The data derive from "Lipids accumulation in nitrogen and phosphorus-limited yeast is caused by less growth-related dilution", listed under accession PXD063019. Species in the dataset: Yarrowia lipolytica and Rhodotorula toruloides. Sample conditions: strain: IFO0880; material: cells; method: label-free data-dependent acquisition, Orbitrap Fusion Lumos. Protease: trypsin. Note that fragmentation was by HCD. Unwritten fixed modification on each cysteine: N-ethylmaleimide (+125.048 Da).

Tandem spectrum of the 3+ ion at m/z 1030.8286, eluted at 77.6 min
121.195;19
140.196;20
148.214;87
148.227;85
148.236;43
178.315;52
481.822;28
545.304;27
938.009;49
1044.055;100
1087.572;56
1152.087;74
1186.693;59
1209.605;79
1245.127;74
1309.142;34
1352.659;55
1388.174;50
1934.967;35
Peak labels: 938.009: y18(2+); 1044.055: y20(2+); 1087.572: y21(2+); 1152.087: y22(2+); 1186.693: y11; 1209.605: y23(2+); 1245.127: y24(2+); 1309.142: y25(2+); 1352.659: y26(2+); 1388.174: y27(2+)
Putative peptide: EGEASQADESPDAGRDFAAPVGVQFATVLR (confidence 0.90)
Modifications: none | Chemical formula: C132H204N38O48 | Mass error: -1.6 ppm | Bonds covered: 10 of 29 | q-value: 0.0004 | Measured neutral mass: 3089.464 Da | Residues the ladder does not order: E1-E3, P11-D12, A13-A19, P20-R30